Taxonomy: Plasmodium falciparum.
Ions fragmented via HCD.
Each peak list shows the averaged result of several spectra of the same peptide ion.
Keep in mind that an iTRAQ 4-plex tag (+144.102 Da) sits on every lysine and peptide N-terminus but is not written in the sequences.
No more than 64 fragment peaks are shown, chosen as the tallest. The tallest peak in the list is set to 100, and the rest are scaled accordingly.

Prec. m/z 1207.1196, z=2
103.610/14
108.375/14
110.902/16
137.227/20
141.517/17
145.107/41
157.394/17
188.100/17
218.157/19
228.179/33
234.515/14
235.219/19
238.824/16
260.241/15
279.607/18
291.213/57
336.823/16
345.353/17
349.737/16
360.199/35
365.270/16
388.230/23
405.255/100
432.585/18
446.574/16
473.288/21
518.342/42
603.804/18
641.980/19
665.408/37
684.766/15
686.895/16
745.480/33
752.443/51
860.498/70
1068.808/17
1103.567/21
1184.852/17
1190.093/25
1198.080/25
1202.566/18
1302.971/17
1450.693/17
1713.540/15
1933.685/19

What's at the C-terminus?
Lysine [K].

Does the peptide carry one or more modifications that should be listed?
No, none to report.

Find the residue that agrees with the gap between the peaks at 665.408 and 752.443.
The gap is 87.035, which matches serine (S), residue mass 87.032.

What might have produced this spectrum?
TNIKDENSNNNESFLNK
Reliability: very high

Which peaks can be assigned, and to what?
291.213 = y(1) +K; 405.255 = y(2) +N; 518.342 = y(3) +L; 665.408 = y(4) +F; 752.443 = y(5) +S; 360.199 = b(2) +TN; 473.288 = b(3) +I; 745.480 = b(4) +K; 860.498 = b(5) +D; 388.230 = y(2)-NH3; 603.804 = y(9)-NH3 2+; 218.157 = a(1); 145.107 = tag ion

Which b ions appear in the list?
b2, b3, b4 and b5.

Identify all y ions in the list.
y1, y2, y3, y4 and y5.

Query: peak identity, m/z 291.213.
Assignment for m/z 291.213: y(1), i.e. the last residue (K), charge 1+.